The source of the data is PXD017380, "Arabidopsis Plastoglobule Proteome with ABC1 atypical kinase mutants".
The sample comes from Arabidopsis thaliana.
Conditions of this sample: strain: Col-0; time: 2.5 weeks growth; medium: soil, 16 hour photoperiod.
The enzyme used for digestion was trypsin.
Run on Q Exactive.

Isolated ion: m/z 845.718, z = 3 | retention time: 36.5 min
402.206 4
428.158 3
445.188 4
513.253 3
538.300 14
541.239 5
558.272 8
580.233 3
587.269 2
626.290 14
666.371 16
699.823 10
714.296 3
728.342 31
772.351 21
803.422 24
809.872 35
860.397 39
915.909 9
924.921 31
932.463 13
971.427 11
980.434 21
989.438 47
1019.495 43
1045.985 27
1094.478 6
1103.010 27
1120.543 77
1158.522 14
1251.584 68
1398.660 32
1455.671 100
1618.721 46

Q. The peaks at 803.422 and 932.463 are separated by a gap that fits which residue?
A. Difference 129.041, in line with glutamate (E) (residue mass 129.043).

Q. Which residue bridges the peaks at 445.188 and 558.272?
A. The step is 113.084; leucine or isoleucine (L/I) has residue mass 113.084 and matches it.

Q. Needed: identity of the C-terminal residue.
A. Arginine, symbol R.

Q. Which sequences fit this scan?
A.
- AMQNLEETYGFMTSEHQYISR [secure, 99%]

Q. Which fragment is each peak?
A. b(4)-NH3 at 428.158 | b(4) at 445.188 | y(4) at 538.300 | b(5)-NH3 at 541.239 | b(5) at 558.272 | y(10)^2 at 626.290 | y(11)^2 at 699.823 | y(12)^2 at 728.342 | y(6) at 803.422 | y(13)^2 at 809.872 | y(14)^2 at 860.397 | y(15)-H2O^2 at 915.909 | y(15)^2 at 924.921 | y(7) at 932.463 | y(16)-H2O^2 at 980.434 | y(16)^2 at 989.438 | y(8) at 1019.495 | y(17)^2 at 1045.985 | y(18)-NH3^2 at 1094.478 | y(18)^2 at 1103.010 | y(9) at 1120.543 | y(19)-NH3^2 at 1158.522 | y(10) at 1251.584 | y(11) at 1398.660 | y(12) at 1455.671 | y(13) at 1618.721

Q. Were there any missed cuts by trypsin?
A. Missed sites: 0.

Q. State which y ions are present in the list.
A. y4, y6, y7, y8, y9, y10, y11, y12, y13, y14, y15, y16, y17 and y18.

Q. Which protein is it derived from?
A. 1,4-alpha-glucan-branching enzyme 2-1, chloroplastic/amyloplastic (SBE2.1, O23647), residues 725 to 745 (not unique: other genes encoding it, 2).